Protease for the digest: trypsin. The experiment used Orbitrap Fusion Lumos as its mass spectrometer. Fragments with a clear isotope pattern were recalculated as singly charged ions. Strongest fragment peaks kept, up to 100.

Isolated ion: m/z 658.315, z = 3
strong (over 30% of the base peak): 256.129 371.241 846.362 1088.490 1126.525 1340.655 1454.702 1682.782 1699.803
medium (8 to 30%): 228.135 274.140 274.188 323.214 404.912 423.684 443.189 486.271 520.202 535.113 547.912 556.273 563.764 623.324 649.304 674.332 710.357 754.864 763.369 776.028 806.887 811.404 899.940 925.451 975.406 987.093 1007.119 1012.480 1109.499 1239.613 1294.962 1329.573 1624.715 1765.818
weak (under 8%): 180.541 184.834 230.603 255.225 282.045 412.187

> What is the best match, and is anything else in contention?
SSVSSANTINSNTSHDPVR [99%]

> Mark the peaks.
228.14 [int(IN)] | 256.13 [b_3-H2O] | 274.14 [b_3] | 274.19 [y_2] | 371.24 [y_3] | 486.27 [y_4] | 563.76 [y_10++] | 623.32 [y_5] | 710.36 [y_6] | 754.86 [y_14-NH3++] | 763.37 [y_14++] | 806.89 [y_15++] | 811.40 [y_7] | 899.94 [y_17++] | 925.45 [y_8] | 1012.48 [y_9] | 1109.50 [y_10-NH3] | 1126.53 [y_10] | 1239.61 [y_11] | 1340.66 [y_12] | 1454.70 [y_13] | 1682.78 [y_16-NH3] | 1699.80 [y_16]

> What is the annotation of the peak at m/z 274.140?
m/z 274.140 is due to b_3, that is, the first 3 residues (SSV), charge 1+.

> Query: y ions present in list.
y2, y3, y4, y5, y6, y7, y8, y9, y10, y11, y12, y13, y14, y15, y16 and y17.

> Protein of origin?
Negative regulator of RAS-cAMP pathway (MKS1, P34072), residues 349 to 367.

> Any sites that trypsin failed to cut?
Zero.